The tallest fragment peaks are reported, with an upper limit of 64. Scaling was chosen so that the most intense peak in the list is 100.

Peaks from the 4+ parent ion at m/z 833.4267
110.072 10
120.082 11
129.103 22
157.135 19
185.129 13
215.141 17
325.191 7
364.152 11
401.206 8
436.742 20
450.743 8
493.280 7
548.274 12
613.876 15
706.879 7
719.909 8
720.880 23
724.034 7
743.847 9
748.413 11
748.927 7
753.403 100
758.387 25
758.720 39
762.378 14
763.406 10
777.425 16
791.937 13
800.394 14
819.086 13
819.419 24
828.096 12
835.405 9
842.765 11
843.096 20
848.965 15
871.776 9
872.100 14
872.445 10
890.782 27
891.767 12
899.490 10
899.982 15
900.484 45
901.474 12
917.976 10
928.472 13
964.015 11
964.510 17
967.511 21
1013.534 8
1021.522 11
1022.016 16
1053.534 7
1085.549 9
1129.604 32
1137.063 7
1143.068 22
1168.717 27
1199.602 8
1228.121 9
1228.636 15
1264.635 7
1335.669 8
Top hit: AITDFLGSAGIDQDETNSGPDLKIPGRGVSGSR
Confidence in the match: 0.99
Modified residues: none | Chemical formula: C140H228N42O52 | Calculated monoisotopic mass: 3329.6488 Da | Cleavages seen: 20 of 32 | Source protein: Anthranilate synthase (DEACI_2586, A0A8S0XC57) | Measured neutral mass: 3329.678 Da | Order not shown by the fragments: A1-I2, T3-D4, P20-D21, L22-K23, P25-R33
Identified fragments: 120.082 is Imm-F; 157.135 is a2; 185.129 is b2; 364.152 is internal TDF; 401.206 is b4; 436.742 is y9^2; 493.280 is y10^2; 548.274 is b5; 613.876 is y12^2; 719.909 is y14^2; 724.034 is y21^3; 748.413 is y15^2; 758.387 is y8-NH3; 762.378 is y22^3; 791.937 is y16^2; 819.086 is y24^3; 819.419 is y24^3+i; 842.765 is y25^3; 843.096 is y25^3+i; 848.965 is y17^2; 871.776 is y26^3; 890.782 is y27^3; 899.490 is y18^2; 928.472 is y28^3; 964.015 is y19^2; 964.510 is y19^2+i; 1021.522 is y20^2; 1022.016 is y20^2+i; 1085.549 is y21^2; 1143.068 is y22^2; 1199.602 is y23^2; 1228.121 is y24^2; 1335.669 is y27^2

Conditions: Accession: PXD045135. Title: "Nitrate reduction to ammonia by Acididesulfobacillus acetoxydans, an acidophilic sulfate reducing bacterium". Species: Acididesulfobacillus acetoxydans. Recorded for this sample: strain: DSM 29876; material: cells; medium: anoxic basal medium with glycerol and yeast extract; time: mid-exponential phase; treatment: sulfate as electron acceptor (20 mM sulfate). Digestion enzyme: trypsin. The instrument was Orbitrap Exploris 480, and the fragmentation method was HCD.